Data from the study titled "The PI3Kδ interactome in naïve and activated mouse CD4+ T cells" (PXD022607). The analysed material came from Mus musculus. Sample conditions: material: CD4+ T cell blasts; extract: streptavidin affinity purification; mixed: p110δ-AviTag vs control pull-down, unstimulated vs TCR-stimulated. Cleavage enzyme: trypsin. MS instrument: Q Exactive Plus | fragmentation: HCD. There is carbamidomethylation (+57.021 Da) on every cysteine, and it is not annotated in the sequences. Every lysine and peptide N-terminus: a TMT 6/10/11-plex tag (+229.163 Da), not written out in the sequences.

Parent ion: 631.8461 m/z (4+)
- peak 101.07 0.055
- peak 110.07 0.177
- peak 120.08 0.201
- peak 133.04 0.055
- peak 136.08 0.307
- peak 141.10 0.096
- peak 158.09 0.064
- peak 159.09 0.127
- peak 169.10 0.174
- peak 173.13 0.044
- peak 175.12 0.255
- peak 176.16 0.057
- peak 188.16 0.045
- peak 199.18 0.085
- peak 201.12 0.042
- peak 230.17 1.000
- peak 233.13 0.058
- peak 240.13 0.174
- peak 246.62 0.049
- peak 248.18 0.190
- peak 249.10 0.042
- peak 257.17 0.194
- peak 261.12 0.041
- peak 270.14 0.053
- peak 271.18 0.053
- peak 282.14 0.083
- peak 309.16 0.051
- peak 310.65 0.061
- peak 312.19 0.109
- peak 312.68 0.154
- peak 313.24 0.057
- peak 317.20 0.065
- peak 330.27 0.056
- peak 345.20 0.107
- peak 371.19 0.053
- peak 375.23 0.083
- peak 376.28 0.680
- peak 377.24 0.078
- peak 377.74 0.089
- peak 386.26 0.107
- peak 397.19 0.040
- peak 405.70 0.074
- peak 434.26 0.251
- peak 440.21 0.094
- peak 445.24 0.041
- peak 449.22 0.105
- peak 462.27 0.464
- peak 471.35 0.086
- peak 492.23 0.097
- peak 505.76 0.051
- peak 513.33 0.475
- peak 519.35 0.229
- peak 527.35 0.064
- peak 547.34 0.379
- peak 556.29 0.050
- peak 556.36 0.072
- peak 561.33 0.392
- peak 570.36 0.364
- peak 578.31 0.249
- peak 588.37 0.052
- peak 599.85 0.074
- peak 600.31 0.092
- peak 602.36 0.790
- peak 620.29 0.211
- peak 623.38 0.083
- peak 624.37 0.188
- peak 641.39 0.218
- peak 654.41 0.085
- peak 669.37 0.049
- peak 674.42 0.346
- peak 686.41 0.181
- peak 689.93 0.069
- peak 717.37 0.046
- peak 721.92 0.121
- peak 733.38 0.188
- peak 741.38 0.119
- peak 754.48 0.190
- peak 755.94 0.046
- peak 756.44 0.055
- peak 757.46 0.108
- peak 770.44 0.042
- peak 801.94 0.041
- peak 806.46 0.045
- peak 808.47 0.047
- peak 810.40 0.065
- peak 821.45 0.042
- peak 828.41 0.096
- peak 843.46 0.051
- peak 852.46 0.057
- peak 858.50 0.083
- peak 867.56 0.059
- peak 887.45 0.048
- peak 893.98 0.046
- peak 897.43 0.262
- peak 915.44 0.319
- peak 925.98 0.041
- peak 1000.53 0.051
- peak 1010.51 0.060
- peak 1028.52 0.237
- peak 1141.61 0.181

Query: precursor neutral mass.
M = (m/z − 1.00728) × 4 = 2523.355 Da.

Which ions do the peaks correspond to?
175.12 [y1 +R], 375.23 [y3 +SL], 462.27 [y4 +S], 561.33 [y5 +V], 674.42 [y6 +L], 821.45 [y7 +M[+15.9949]], 345.20 [b1 +D], 492.23 [b2 +M[+15.9949]], 620.29 [b4 +AG], 733.38 [b5 +L], 602.36 [b7^2 +LK], 686.41 [b9^2 +PA], 721.92 [b10^2 +A], 801.94 [b11^2 +C], 852.46 [b12^2 +T], 925.98 [b13^2 +M[+15.9949]], 158.09 [y1-NH3], 271.18 [y2-NH3], 445.24 [y4-NH3], 757.46 [y7-CH4SO], 858.50 [y8-CH4SO], 556.29 [b4-CH4SO], 669.37 [b5-CH4SO], 843.46 [b12-H2O^2], 317.20 [a1], 240.13 [internal PAA], 133.04 [imm. C(cam)], 230.17 [tag ion]

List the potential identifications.
DM[+15.9949]AGLLKPAACTM[+15.9949]LVSSLR
Confidence: high
Runners-up: none found

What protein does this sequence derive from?
Pyruvate carboxylase, mitochondrial (Pc, Q05920), residues 742 to 760; number of other genes with the same peptide: 1.

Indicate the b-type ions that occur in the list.
b1, b2, b4, b5, b7, b9, b10, b11, b12 and b13.

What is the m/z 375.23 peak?
The annotation at m/z 375.23 is y3, which stands for the last 3 residues (SLR), charge 1+.